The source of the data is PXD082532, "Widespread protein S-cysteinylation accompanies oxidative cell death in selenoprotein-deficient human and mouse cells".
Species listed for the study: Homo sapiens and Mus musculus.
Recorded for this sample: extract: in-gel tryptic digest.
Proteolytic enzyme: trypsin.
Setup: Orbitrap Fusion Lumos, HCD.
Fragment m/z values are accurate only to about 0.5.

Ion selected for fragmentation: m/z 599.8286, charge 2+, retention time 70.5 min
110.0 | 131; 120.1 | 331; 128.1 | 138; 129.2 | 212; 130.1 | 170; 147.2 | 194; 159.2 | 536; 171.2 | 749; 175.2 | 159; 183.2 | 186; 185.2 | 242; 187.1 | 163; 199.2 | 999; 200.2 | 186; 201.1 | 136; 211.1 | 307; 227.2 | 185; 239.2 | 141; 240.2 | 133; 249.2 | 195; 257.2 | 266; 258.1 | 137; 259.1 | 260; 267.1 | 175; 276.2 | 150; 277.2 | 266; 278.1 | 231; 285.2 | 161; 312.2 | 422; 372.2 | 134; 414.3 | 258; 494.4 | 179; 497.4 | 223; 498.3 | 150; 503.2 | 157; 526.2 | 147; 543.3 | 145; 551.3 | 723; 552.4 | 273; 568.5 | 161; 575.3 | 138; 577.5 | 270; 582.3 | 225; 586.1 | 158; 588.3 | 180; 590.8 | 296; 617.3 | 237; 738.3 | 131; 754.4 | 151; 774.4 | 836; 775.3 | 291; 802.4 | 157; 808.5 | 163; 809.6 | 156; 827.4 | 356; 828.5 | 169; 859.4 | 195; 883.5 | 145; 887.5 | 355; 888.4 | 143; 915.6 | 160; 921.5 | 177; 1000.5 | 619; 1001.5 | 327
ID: VVLLGEGC(+125.05)VGK [high, 99%]
PTMs: N-ethylmaleimide on C8 | Chemical formula: C53H91N13O16S | Share of listed intensity explained: 37% | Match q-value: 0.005 | Measured neutral mass: 1197.643 Da | Order taken from the database: G5-E6, G7-G10
Peak annotations: 129.2 = y1-H2O | 147.2 = y1 | 171.2 = a2 | 187.1 = y2-NH3 | 199.2 = b2 | 285.2 = y3-H2O | 312.2 = b3 | 588.3 = y5 | 590.8 = precursor-H2O++ | 774.4 = y7 | 775.3 = y7 isotope | 887.5 = y8 | 888.4 = y8 isotope | 1000.5 = y9 | 1001.5 = y9 isotope